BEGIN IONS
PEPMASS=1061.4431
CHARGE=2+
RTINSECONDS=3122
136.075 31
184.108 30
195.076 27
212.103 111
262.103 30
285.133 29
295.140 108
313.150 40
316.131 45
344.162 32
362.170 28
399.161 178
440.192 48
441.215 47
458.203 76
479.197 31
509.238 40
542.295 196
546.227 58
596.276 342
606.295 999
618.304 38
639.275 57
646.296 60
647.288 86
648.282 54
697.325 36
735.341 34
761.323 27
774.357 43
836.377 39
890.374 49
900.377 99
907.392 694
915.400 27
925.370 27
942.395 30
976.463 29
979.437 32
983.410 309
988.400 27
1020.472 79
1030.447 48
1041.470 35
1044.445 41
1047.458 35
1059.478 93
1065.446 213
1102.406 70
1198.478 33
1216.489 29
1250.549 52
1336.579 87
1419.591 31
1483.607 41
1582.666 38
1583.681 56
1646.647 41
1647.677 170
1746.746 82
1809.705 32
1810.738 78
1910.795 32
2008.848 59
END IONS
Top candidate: NPTYYM[Oxidation]SNDIPYTFHQD [secure, 99%]
Modified residues: oxidation on M6
Formula: C95H128N22O32S
Calculated monoisotopic mass: 2120.8786 Da
Matched intensity: 37%
Bonds covered: 10 of 16
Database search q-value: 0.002
Organism: Homo sapiens
Precursor neutral mass: 2120.872 Da
Identified fragments: 136.08 = Imm-Y, 184.11 = a2, 195.08 = b2-NH3, 212.10 = b2, 262.10 = y2, 295.14 = b3-H2O, 313.15 = b3, 344.16 = PTY-H2O internal, 362.17 = PTY internal, 399.16 = y3, 458.20 = b4-H2O, 509.24 = PYTF internal, 546.23 = y4, 639.28 = b5, 646.30 = PYTFH internal, 647.29 = y5, 774.36 = PYTFHQ internal, 890.37 = y7-NH3, 907.39 = y7, 1020.47 = y8, 1102.41 = b9, 1198.48 = b10-NH3, 1336.58 = y11, 1483.61 = y12, 1910.80 = y15

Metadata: In terms of species, the sample is from Homo sapiens. The sample: strain: C1R.B*07:02; material: B-lymphoblastoid cells; genotype: transfected with HLA-B*07:02; treatment: uninfected; extract: HLA class I peptides immunopurified with W6/32 antibody; fraction: pool 1. Data were acquired on peptides that had not been treated with a protease. Analysis was carried out on Q Exactive.